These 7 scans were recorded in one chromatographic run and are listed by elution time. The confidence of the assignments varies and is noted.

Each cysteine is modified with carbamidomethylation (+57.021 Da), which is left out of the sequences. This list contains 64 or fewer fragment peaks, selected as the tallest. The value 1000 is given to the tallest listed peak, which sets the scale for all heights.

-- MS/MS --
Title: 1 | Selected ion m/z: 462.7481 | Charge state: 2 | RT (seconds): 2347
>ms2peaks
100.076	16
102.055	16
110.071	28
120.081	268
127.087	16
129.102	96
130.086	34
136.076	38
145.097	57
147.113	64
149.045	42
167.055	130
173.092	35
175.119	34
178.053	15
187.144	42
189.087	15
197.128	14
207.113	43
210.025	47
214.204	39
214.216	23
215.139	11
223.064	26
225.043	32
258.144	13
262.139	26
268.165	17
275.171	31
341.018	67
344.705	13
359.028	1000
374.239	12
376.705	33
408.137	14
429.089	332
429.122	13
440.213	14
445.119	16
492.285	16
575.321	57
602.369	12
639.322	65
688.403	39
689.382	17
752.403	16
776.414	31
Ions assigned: 129.102 y1-H2O | 130.086 y1-NH3 | 145.097 a2 | 147.113 y1 | 173.092 b2 | 268.165 b3-H2O | 344.705 y6-CH4SO++ | 376.705 y6++ | 492.285 y4 | 575.321 y5-CH4SO | 639.322 y5 | 688.403 y6-CH4SO | 752.403 y6
Ranked matches:
- ATIM(ox)VM(ox)VK: high, 90%
Calculated mass: 923.4820 Da | Precursor error: -0.4 ppm | Observed mass: 923.482 Da

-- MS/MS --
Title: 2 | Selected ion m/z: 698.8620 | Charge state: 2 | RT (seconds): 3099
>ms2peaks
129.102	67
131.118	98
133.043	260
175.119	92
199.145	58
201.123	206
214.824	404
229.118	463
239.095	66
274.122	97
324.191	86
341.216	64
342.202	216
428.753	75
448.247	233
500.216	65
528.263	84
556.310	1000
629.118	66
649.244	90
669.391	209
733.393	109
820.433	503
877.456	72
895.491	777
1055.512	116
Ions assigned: 129.102 y1-H2O | 133.043 immonium C(cam) | 201.123 a2 | 229.118 b2 | 274.122 internal LC | 324.191 b3-H2O | 342.202 b3 | 448.247 y9++ | 500.216 internal LCPE | 528.263 y10++ | 556.310 y6 | 669.391 y7 | 895.491 y9 | 1055.512 y10
Ranked matches:
- EVLCPELPPGSAK: high, 90%
Calculated mass: 1395.7068 Da | Precursor error: +1.9 ppm | Observed mass: 1395.709 Da

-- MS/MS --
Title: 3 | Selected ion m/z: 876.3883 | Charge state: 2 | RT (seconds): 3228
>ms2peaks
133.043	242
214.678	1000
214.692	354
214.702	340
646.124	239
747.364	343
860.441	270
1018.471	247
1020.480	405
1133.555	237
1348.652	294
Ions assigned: 133.043 immonium C(cam) | 747.364 y6 | 860.441 y7 | 1020.480 y8 | 1133.555 y9 | 1348.652 y11
Ranked matches:
- NECSQLCLSLNEER: high, 90%
Calculated mass: 1750.7614 Da | Precursor error: +0.3 ppm | Observed mass: 1750.762 Da

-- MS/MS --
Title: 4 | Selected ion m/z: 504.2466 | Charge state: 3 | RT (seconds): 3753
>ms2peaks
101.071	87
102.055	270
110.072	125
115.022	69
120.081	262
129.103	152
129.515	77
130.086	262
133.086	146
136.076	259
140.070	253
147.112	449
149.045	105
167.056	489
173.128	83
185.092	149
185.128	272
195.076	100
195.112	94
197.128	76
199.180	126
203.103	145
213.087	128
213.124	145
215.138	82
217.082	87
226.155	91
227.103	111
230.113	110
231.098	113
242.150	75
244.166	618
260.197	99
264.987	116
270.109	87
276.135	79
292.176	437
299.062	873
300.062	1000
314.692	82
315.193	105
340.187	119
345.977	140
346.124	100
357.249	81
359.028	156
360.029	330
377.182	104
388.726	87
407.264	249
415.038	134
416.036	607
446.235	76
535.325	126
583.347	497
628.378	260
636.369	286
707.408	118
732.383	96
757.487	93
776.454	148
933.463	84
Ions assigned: 101.071 immonium Q | 102.055 a1 | 120.081 immonium F | 129.103 y1-H2O | 130.086 y1-NH3 | 147.112 y1 | 217.082 b2 | 260.197 y2 | 407.264 y3 | 535.325 y4 | 636.369 y5 | 707.408 y6 | 933.463 y8-H2O
Ranked matches:
- ESLTEDEATQFLK: very high, 99%
Calculated mass: 1509.7199 Da | Precursor error: -1.3 ppm | Observed mass: 1509.718 Da

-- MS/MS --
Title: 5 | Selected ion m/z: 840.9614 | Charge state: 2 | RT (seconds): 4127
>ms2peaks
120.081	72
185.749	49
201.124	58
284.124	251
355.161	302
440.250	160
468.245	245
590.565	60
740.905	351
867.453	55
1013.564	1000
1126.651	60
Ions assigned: 201.124 b2 | 284.124 internal PGE | 355.161 internal PGEA | 468.245 internal PGEAL | 740.905 y15++ | 1013.564 y10 | 1126.651 y11
Ranked matches:
- LSPGEALPSVVQGVAEK: low, 60%
- another sequence or form: low, 40%
Observed mass: 1679.908 Da

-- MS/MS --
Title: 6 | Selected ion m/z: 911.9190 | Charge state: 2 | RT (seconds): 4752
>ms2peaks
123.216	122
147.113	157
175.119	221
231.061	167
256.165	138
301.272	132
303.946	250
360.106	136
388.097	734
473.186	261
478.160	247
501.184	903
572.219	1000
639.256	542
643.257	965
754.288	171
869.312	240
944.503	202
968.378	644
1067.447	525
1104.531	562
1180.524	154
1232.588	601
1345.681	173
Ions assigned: 175.119 y1 | 478.160 b4 | 944.503 y8 | 1104.531 y9 | 1232.588 y10 | 1345.681 y11
Ranked matches:
- NSM(ox)EIQCEVDALLER: high, 90%
Calculated mass: 1821.8237 Da | Precursor error: -0.1 ppm | Observed mass: 1821.823 Da

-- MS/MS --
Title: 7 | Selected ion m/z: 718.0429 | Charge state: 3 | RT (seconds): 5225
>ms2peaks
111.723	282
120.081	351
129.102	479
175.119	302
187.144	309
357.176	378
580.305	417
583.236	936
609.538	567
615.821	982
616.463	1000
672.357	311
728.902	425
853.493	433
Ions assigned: 175.119 y1 | 357.176 internal DLQ | 580.305 y9++ | 583.236 b5 | 615.821 y10++ | 672.357 y11++ | 728.902 y12++
Ranked matches:
- (pyro)-QDLQDLLIAKEEQEDLLR: high, 90%
Calculated mass: 2151.1059 Da | Precursor error: +0.4 ppm | Observed mass: 2151.107 Da

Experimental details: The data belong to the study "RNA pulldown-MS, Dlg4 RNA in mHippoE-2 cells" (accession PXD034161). Organism(s): Mus musculus. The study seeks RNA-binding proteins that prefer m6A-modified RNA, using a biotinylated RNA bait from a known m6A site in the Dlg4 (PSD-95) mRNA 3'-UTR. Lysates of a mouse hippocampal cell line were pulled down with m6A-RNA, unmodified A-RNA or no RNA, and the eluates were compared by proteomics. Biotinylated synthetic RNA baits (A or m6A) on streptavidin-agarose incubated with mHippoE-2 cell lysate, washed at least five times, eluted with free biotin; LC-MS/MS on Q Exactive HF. Experimental condition: strain: mHippoE-2; material: hippocampal cell line lysate; extract: RNA pulldown, streptavidin-agarose, biotin elution. Protease: trypsin. The peptides were measured on Q Exactive HF.